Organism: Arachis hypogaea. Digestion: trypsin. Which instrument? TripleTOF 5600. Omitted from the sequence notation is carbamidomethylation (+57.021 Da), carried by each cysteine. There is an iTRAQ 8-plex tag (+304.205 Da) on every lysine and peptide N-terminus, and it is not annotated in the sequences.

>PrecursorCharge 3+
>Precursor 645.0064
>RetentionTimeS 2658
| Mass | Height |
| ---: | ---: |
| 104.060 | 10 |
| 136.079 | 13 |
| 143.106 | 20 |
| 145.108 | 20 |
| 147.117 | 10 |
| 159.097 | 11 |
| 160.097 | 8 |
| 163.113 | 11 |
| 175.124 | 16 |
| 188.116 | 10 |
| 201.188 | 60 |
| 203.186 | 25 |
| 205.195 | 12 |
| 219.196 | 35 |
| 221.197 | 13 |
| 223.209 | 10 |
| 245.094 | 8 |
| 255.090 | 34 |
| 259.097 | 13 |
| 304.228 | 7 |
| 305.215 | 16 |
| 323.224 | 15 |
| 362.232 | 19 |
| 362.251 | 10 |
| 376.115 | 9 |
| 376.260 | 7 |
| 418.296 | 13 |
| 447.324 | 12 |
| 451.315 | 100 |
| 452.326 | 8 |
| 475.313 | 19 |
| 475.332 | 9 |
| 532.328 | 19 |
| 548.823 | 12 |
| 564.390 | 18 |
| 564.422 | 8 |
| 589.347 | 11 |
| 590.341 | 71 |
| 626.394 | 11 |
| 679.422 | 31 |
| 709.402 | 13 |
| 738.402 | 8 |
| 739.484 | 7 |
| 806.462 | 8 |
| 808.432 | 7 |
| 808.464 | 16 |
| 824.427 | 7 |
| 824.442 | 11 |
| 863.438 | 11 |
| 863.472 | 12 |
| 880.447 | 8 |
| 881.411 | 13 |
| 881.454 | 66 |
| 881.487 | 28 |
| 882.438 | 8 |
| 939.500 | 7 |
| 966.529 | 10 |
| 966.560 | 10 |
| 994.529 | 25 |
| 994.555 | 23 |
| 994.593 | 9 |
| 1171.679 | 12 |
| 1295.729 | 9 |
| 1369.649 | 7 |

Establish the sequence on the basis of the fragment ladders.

Neutral precursor mass: 1931.997 Da, from m/z 645.0064 at charge 3+.

The y-ion series, read from the C-terminus, with a start of 19.018 (water plus a proton):
y1 451.315: +432.297 = K(+304.21)
y2 564.390: +113.075 = L/I
y3 679.422: +115.032 = D
y4 808.464: +129.042 = E
y5 939.500: +131.036 = M
Going from the last y ion to the whole peptide (MH+): 993.50 = residues not identified by this step

b series from the N-terminal end, starting value H+ (1.007):
b1 362.232: +361.225 = G with the terminal +304.21
b2 475.313: +113.081 = L/I
b3 590.341: +115.028 = D
b5 824.442: +234.101 = a gap consistent with A + Y, or F + S, or H + P
b6 881.454: +57.012 = G
b7 994.555: +113.101 = L/I
b? 1369.649: +375.094 = residues not identified by this step
Between the last b ion and the whole peptide (MH+ - H2O): 545.35 = residues not identified by this step

What the steps support is GLD<234.101>GLMEDLK; they leave the rest open. Mass does not tell L from I, so L stands for either.

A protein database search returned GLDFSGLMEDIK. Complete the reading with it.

234.101 Da is FS, whose residues add up to 234.100.
The peptide's calculated mass is 1932.049 Da.

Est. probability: 99%
Interpreted peaks: 451.315: y1+ +K, 564.390: y2+ +I, 679.422: y3+ +D, 808.464: y4+ +E, 939.500: y5+ +M, 362.232: b1+ +G, 475.313: b2+ +L, 590.341: b3+ +D, 824.442: b5+ +FS, 881.454: b6+ +G, 994.555: b7+ +L, 1369.649: b10+ +MED, 863.438: b6-H2O+, 447.324: a2+, 376.115: int. MED